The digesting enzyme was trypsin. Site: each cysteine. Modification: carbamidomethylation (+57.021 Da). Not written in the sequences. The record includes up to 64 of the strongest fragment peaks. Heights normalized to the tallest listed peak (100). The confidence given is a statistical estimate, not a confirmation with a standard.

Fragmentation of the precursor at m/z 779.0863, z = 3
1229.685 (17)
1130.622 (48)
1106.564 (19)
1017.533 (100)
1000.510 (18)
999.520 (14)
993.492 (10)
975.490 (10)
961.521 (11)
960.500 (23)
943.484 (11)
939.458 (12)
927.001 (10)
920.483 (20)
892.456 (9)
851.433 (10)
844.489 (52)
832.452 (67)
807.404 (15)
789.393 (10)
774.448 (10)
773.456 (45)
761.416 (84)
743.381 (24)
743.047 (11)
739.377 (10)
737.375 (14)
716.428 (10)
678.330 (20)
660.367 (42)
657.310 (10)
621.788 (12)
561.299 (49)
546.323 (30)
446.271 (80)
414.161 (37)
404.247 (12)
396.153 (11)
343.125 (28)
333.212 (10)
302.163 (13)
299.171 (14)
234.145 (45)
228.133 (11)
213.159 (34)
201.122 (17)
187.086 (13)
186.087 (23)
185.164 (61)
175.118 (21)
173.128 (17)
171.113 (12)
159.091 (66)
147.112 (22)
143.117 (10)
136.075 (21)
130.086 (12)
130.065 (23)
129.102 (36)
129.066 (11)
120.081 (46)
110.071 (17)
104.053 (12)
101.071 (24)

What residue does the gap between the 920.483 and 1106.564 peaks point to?
Here the gap is 186.081, a match for tryptophan (W) with its residue mass of 186.079.

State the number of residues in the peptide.
Peptide length = 21 residues.

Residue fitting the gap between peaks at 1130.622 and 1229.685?
The gap is 99.063, which matches valine (V), residue mass 99.068.

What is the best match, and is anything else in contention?
VLSTMQFLWVLGQATVDGLTR [0.99]

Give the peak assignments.
175.118	y1 +R
446.271	y4 +GLT
561.299	y5 +D
660.367	y6 +V
761.416	y7 +T
832.452	y8 +A
960.500	y9 +Q
1017.533	y10 +G
1130.622	y11 +L
1229.685	y12 +V
213.159	b2 +VL
807.404	b7
920.483	b8 +L
1106.564	b9 +W
943.484	y9-NH3
999.520	y10-H2O
1000.510	y10-NH3
789.393	b7-H2O
185.164	a2
143.117	internal LG-CO
171.113	internal LG
173.128	internal LS-CO
186.087	internal GQ
201.122	internal LS
299.171	internal LGQ
101.071	imm Q
104.053	imm M
120.081	imm F
159.091	imm W

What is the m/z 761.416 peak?
m/z 761.416 is labelled y7, which refers to the last 7 residues (TVDGLTR), charge 1+.

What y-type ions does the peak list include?
y1, y4, y5, y6, y7, y8, y9, y10, y11 and y12.

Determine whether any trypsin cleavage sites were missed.
No.